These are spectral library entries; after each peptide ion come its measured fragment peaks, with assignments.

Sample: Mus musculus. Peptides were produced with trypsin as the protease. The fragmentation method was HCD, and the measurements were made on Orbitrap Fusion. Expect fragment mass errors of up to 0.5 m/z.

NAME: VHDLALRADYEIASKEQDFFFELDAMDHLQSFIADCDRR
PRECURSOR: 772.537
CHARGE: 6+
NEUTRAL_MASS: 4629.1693
# MZ, abundance, ion
120.22, 14, immonium F
121.10, 3, 
129.16, 14, 
136.18, 6, immonium Y
166.14, 42, y2^2
175.15, 5, y1
209.16, 10, a2
220.15, 14, 
237.16, 38, b2
267.15, 8, 
275.22, 12, y4^2
277.14, 9, 
331.23, 8, y2
332.33, 3, 
352.20, 10, b3
353.13, 3, b3 isotope
355.13, 3, 
390.24, 2, 
410.14, 2, 
424.42, 3, 
446.68, 3, 
447.38, 3, b4-H2O
487.91, 13, 
496.42, 5, b9^2
525.92, 6, 
549.27, 4, y4
569.82, 6, 
571.71, 6, 
593.41, 17, 
594.10, 7, 
606.06, 15, y10^2
631.89, 11, 
642.48, 15, b11^2
662.57, 17, y11^2
669.55, 13, 
686.27, 11, 
731.10, 34, y12^2
756.55, 100, 
761.63, 17, y19^3
770.19, 21, 
788.63, 25, y13^2 or b7-NH3
853.82, 14, 
854.63, 12, 
857.08, 21, 
876.46, 19, b8
880.12, 72, 
889.67, 25, y15^2
907.49, 10, 
910.18, 12, 
934.68, 7, 
947.15, 37, y16^2
948.10, 18, 
949.11, 7, 
1003.72, 24, y17^2
1004.71, 15, 
1048.63, 8, 
1067.88, 11, 
1068.48, 11, 
1069.21, 13, 
1101.79, 6, b19^2
1141.77, 22, y19^2
1142.65, 12, 
1160.61, 7, 
1161.64, 5, 
1175.72, 8, 
1215.30, 7, y20^2
1216.25, 5, 
1231.63, 6, 
1232.58, 4, 
1283.69, 3, b11
1288.84, 3, y21^2
1300.79, 2, 
1309.46, 3, 
1313.87, 3, 
1318.62, 3, 
1319.70, 3, 
1346.69, 3, 
1410.72, 1, 
1468.80, 1, 
Match confidence: 99%

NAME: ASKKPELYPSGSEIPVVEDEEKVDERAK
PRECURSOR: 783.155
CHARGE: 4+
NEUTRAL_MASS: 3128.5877
# MZ, abundance, ion
129.11, 22, y1-H2O
136.09, 7, immonium Y
147.07, 8, y1
157.15, 7, 
175.09, 6, 
185.09, 7, 
240.19, 6, 
248.08, 6, 
260.13, 5, 
284.15, 12, 
287.09, 15, b3
297.21, 6, 
300.22, 5, 
363.60, 4, 
369.24, 8, 
372.27, 8, 
387.20, 15, 
397.25, 12, b4-H2O
445.43, 15, 
458.27, 9, 
459.40, 16, b8^2
466.32, 8, 
484.29, 19, a5
499.14, 9, 
503.41, 14, y4
548.43, 15, y14^3
563.34, 9, 
571.22, 11, 
579.40, 9, 
580.23, 9, b11^2 or y15-H2O^3
612.44, 16, 
630.46, 16, 
666.43, 10, 
668.36, 14, 
670.31, 9, 
688.00, 24, b13^2
738.61, 80, y20^3
750.46, 87, 
765.49, 52, 
766.36, 38, 
813.49, 12, 
822.18, 100, y14^2
823.00, 25, 
866.48, 30, 
867.51, 17, 
878.60, 20, y15^2
917.53, 38, b8
918.55, 17, b8 isotope
919.50, 12, 
942.75, 13, 
980.58, 10, 
986.68, 11, y17^2
1015.20, 22, y18^2
1031.55, 13, 
1058.78, 30, y19^2
1059.72, 12, 
1094.53, 18, 
1098.26, 16, y20-H2O^2
1102.47, 6, 
1107.28, 44, y20^2
1108.22, 23, 
1161.55, 6, 
1165.53, 16, 
1166.54, 10, 
1218.69, 2, y10
1219.76, 3, 
1233.68, 2, 
1242.70, 2, 
1279.53, 3, 
1290.72, 2, 
1300.93, 3, 
1323.62, 4, 
1332.66, 5, 
1347.64, 3, y11
1374.68, 3, b13
1375.85, 3, b13 isotope
1418.72, 1, 
1446.78, 1, y12
Match confidence: 99%

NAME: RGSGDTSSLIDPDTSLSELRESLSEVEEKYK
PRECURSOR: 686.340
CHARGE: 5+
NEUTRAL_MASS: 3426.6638
# MZ, abundance, ion
129.17, 13, a1 or y1-H2O
136.14, 8, immonium Y
157.10, 11, 
173.12, 7, 
185.20, 23, 
199.20, 11, 
201.14, 12, 
213.15, 17, 
227.18, 7, 
229.16, 7, 
240.14, 5, 
262.13, 5, 
310.21, 8, y2
313.26, 7, 
314.22, 8, 
356.76, 16, 
365.60, 11, 
399.34, 7, 
401.22, 6, 
422.51, 11, 
429.23, 8, 
473.27, 12, b5
474.28, 5, b5 isotope
498.35, 5, 
500.56, 6, 
514.77, 7, 
574.33, 9, b6
579.37, 10, 
585.69, 22, 
586.96, 8, 
615.57, 6, 
643.40, 10, b7-H2O
661.37, 8, b7
678.19, 6, 
696.46, 6, y5
726.45, 21, 
730.33, 32, b8-H2O
731.42, 16, b8-H2O isotope
748.39, 37, b8 or y19^3
774.93, 22, 
780.68, 100, y20^3
805.65, 11, y13^2
819.18, 32, y21^3
833.46, 12, a9
854.46, 14, 
861.45, 42, b9
862.43, 17, b9 isotope
913.67, 36, y15^2
914.60, 12, 
915.76, 10, 
925.53, 11, 
970.35, 26, y16^2
971.30, 9, 
1013.77, 36, y17^2
1014.60, 13, 
1039.56, 12, 
1064.28, 39, y18^2
1065.19, 14, 
1089.54, 10, b11
1121.78, 29, y19^2
1122.62, 14, 
1170.32, 37, y20^2
1171.22, 14, 
1186.62, 7, b12
1187.63, 4, b12 isotope
1211.69, 1, y10
1218.61, 1, 
1227.84, 9, y21^2
1228.77, 6, 
1232.69, 1, 
1284.77, 1, 
1332.60, 1, 
Match confidence: 99%